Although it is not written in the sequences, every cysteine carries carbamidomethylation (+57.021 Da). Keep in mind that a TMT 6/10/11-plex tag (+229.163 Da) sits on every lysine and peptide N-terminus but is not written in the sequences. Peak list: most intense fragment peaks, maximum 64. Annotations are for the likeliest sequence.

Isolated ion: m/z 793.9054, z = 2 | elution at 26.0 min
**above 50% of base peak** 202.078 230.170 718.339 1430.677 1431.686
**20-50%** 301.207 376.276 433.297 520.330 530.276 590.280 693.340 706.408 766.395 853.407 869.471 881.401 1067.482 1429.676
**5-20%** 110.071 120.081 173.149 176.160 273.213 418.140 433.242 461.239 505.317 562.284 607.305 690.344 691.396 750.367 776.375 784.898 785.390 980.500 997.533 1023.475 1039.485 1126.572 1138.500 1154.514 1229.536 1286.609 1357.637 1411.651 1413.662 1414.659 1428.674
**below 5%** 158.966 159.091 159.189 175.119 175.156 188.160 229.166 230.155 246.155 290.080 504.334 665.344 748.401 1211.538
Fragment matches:
mz,ion
376.276,y1 +K
433.297,y2 +G
520.330,y3 +S
706.408,y4 +W
869.471,y5 +Y
997.533,y6 +Q
1126.572,y7 +E
1286.609,y8 +C
301.207,b1 +A
461.239,b2 +C
590.280,b3 +E
718.339,b4 +Q
881.401,b5 +Y
1067.482,b6 +W
1154.514,b7 +S
1211.538,b8 +G
980.500,y6-NH3
273.213,a1
433.242,a2
562.284,a3
690.344,a4
853.407,a5
1039.485,a6
784.898,p-H2O(2+)
785.390,p-NH3(2+)
290.080,int CE
418.140,int CEQ
159.091,imm W
230.170,tag ion
Shortlist: {"ACEQYWSGK": "99%"}
Molecular formula: C65[13C]8H109N15[15N]2O20S
Calculated mass: 1585.7965 Da
Precursor mass error: -0.1 ppm
Explained intensity: 58%
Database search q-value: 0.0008
Observed mass: 1585.796 Da
Order taken from the database: none

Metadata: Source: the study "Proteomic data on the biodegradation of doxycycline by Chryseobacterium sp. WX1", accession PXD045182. Sample species: Chryseobacterium sp. P567. Conditions of this sample: strain: WX1; material: cells; time: 24 h; medium: doxycycline degradation medium. Digestion protease: trypsin. Instrument and fragmentation method: Orbitrap Exploris 480, HCD.